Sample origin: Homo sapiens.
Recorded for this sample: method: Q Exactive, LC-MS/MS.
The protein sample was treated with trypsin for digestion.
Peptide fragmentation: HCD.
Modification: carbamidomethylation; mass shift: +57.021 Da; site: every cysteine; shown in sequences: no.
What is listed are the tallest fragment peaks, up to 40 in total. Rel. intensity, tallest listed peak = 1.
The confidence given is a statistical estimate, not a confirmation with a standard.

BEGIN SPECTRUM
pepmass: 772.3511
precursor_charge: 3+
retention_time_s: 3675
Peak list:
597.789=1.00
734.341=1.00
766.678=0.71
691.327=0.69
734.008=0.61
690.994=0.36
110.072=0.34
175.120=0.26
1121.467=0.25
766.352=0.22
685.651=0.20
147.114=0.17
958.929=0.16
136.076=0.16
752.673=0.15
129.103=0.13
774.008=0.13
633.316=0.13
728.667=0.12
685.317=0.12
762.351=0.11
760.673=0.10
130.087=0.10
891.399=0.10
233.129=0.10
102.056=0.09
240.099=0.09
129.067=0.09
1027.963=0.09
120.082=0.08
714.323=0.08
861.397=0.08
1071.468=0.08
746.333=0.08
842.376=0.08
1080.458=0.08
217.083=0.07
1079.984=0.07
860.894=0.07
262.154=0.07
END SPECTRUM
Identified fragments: {"597.79": "y9++", "734.34": "y17+++ iso1", "766.68": "p-NH3+++", "691.33": "y16+++ iso1", "734.01": "y17+++", "690.99": "y16+++", "110.07": "H immonium", "175.12": "y1+", "1121.47": "b9+", "766.35": "p-H2O+++", "958.93": "b15++", "136.08": "Y immonium", "633.32": "y5+", "762.35": "y6+", "891.40": "y7+", "102.06": "E immonium", "120.08": "F immonium", "861.40": "y13++ iso1", "217.08": "a2+", "860.89": "y13++", "262.15": "y2+"}
Top candidate: DEHGRAYYEFREEAYHSR
How sure: probable, 90%
Chemical formula: C101H139N31O33; Error: +7.0 ppm; Share of listed intensity explained: 76%; Protein match: Heterogeneous nuclear ribonucleoprotein U-like protein 2 (HNRNPUL2, Q1KMD3); Species: Homo sapiens; Order taken from the database: H3-R5, A6-E9, F10-R11, A14-Y15